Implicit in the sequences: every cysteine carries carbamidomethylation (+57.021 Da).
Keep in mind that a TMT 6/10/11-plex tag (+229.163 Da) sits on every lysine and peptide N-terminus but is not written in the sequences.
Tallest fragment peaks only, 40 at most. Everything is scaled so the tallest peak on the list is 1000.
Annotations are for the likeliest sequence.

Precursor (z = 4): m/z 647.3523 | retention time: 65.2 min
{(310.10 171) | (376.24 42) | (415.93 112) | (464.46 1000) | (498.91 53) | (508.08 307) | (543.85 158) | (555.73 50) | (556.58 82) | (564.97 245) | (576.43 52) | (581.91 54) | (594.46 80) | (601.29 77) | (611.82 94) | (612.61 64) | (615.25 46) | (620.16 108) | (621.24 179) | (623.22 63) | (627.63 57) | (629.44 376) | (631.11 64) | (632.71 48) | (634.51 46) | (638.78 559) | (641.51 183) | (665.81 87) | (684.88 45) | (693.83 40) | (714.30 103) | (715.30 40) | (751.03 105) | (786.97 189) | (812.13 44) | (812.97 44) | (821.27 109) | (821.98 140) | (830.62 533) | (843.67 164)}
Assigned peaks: y4²⁺ (464.46); y3 (830.62); y5²⁺ (508.08); y6²⁺ (564.97); b11²⁺ (786.97); b5 (843.67); y3²⁺ (415.93); b12-H2O²⁺ (821.27); y9²⁺ (751.03); b4 (714.30); b9²⁺ (665.81); y1 (376.24); b4 M+1 (715.30)
Top candidate: EELLENEDEQNSPPKK (99%)
PTMs: only the fixed ones | Monoisotopic mass: 2585.3793 Da | Cleavages seen: 9 of 15 | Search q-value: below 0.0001 | Protein: Sister chromatid cohesion protein PDS5 homolog B (Pds5b, Q4VA53) | Organism: Mus musculus | Measured neutral mass: 2585.380 Da | Order not fixed by the main ion series: E1-L4, N6-E7, D8-E9, P14-K15

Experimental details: The sample material stems from Mus musculus. Protease: trypsin. Acquired with CID fragmentation. MS2 resolution: low (0.5 m/z tolerance).